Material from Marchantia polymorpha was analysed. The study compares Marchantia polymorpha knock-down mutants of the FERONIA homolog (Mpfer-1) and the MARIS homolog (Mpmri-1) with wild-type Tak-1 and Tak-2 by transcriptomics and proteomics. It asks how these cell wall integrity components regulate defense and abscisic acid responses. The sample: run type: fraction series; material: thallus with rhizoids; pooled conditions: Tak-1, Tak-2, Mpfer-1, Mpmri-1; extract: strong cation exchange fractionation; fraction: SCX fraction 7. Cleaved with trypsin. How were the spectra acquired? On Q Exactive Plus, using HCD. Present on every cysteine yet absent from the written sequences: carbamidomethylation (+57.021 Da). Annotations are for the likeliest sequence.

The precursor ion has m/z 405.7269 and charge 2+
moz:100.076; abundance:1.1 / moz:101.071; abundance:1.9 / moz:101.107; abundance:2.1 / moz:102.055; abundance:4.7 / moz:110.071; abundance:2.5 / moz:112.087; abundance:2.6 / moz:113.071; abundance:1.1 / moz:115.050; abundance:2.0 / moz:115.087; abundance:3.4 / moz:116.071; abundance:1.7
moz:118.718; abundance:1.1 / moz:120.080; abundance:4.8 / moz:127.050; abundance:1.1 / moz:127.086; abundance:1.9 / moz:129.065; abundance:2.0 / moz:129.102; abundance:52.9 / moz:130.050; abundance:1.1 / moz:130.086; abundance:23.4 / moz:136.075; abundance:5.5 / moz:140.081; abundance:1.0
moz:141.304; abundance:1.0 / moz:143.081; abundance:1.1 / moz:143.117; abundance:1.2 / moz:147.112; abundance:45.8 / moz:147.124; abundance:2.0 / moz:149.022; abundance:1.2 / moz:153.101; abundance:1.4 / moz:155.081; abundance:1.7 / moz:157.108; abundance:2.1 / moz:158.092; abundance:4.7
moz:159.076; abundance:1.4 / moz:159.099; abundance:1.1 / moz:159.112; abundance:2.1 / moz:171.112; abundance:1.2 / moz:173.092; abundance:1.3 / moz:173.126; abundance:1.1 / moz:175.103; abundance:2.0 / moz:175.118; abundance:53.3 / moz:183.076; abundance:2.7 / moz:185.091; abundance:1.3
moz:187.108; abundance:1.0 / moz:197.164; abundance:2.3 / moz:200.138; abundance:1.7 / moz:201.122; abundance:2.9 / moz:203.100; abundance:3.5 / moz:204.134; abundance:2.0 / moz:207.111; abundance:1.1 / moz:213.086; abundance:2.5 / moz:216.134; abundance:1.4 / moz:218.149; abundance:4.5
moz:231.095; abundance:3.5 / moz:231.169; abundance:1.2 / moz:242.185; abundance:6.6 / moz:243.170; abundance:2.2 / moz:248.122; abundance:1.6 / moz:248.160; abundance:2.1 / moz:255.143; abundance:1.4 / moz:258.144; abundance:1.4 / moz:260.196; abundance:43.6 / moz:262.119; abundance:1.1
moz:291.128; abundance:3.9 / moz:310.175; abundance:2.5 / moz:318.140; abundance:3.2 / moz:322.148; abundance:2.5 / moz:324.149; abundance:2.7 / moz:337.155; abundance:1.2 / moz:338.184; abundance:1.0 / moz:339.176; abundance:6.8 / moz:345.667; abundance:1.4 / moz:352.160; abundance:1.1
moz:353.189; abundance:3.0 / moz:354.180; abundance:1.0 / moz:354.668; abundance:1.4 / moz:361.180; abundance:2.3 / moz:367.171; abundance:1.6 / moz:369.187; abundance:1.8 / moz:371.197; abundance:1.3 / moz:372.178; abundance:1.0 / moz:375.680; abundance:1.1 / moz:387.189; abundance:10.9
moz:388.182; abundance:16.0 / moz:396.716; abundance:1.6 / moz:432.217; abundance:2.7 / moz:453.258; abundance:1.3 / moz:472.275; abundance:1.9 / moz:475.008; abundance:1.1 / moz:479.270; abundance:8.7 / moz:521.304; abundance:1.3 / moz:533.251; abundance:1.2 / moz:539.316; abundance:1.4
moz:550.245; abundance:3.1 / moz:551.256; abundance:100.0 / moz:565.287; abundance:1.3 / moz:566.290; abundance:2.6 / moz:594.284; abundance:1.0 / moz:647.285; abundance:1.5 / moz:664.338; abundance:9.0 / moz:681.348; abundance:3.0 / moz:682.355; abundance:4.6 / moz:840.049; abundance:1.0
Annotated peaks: immonium Q 101.07 | immonium K 101.11 | immonium R-NH3 112.09 | y1-H2O 129.10 | y1-NH3 130.09 | y1 147.11 | a2 155.08 | b2 183.08 | PD-CO internal 185.09 | PD internal 213.09 | y2-H2O 242.19 | y2-NH3 243.17 | y2 260.20 | b3-NH3 322.15 | b3 339.18 | RPD internal 369.19 | precursor-H2O++ 396.72 | y4 472.28 | b5 551.26 | b6 664.34
Possible peptides:
  (pyro)-QARPDLK (80%)